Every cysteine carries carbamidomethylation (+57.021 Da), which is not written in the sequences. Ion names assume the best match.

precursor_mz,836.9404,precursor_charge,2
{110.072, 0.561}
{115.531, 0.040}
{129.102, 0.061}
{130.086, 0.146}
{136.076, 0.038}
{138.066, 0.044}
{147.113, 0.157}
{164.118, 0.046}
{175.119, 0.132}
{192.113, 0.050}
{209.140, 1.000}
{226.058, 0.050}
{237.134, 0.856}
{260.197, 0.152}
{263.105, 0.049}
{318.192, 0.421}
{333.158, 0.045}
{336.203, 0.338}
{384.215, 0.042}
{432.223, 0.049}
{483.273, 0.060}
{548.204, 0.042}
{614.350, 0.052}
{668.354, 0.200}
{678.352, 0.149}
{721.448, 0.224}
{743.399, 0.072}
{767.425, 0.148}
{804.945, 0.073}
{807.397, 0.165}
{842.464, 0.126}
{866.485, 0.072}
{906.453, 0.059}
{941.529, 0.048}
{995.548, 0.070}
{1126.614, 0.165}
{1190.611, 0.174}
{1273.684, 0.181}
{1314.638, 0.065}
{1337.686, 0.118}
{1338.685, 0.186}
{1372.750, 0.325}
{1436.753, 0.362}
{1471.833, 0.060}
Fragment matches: 147.113 = y1, 260.197 = y2, 678.352 = y6, 807.397 = y7, 906.453 = y8, 1190.611 = y11, 1337.686 = y12, 1436.753 = y13, 237.134 = b2, 336.203 = b3, 483.273 = b4, 668.354 = b6, 767.425 = b7, 384.215 = b7++, 866.485 = b8, 995.548 = b9, 1314.638 = b12, 129.102 = y1-H2O, 130.086 = y1-NH3, 614.350 = y6-CH4SO, 743.399 = y7-CH4SO, 842.464 = y8-CH4SO, 941.529 = y9-CH4SO, 1126.614 = y11-CH4SO, 1273.684 = y12-CH4SO, 1372.750 = y13-CH4SO, 318.192 = b3-H2O, 209.140 = a2, 804.945 = prec-CH4SO++, 333.158 = int(FGQ), 432.223 = int(VFGQ), 110.072 = imm H, 1338.685 = y12 isotope
Proposed sequence: HVVFGQVVEGM(+15.99)DVIK [99%]
Modifications: oxidation on M11
Molecular formula: C75H121N19O22S
Theoretical neutral mass: 1671.8654 Da
Share of listed intensity explained: 90%
Backbone bonds with an ion: 10 of 14
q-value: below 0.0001
Precursor neutral mass: 1671.866 Da

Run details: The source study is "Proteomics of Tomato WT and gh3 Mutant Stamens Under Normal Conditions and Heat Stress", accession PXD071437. The sample originates from Solanum lycopersicum. Sample conditions: strain: Micro-Tom; material: stamens from 10 mm floral buds. Proteolysis: trypsin. Acquisition instrument: Q Exactive.